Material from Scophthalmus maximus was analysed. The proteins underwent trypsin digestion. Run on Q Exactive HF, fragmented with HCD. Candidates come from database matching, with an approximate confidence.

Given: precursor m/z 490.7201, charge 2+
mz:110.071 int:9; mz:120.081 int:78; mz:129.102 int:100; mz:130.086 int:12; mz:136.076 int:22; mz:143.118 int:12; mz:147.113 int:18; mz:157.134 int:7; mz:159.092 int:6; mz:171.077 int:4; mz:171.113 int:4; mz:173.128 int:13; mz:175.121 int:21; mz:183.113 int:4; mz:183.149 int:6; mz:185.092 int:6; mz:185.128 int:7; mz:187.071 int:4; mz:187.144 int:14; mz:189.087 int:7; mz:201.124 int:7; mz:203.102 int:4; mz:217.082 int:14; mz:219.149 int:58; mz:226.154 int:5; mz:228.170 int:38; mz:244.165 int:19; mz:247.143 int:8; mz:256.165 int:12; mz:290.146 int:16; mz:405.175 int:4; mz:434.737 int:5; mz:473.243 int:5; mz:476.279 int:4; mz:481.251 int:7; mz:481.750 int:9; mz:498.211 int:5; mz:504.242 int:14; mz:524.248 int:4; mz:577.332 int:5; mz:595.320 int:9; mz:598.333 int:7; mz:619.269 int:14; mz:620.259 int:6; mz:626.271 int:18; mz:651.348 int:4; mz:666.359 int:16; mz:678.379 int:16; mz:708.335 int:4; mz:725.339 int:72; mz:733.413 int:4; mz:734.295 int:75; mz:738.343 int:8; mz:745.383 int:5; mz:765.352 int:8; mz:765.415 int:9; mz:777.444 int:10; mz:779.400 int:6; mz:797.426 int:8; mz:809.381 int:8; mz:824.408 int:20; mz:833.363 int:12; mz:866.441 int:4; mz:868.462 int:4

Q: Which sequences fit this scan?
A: FVDDVDDR
Match confidence: secure

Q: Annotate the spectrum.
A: imm(F) (120.081), y6 (734.295), a2 (219.149), y1 (175.121), y2 (290.146), y5 (619.269), y4 (504.242), y7 (833.363), b2 (247.143), y3 (405.175)

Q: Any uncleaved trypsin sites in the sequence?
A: Zero.

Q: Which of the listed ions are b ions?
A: b2.

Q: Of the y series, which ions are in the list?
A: y1, y2, y3, y4, y5, y6 and y7.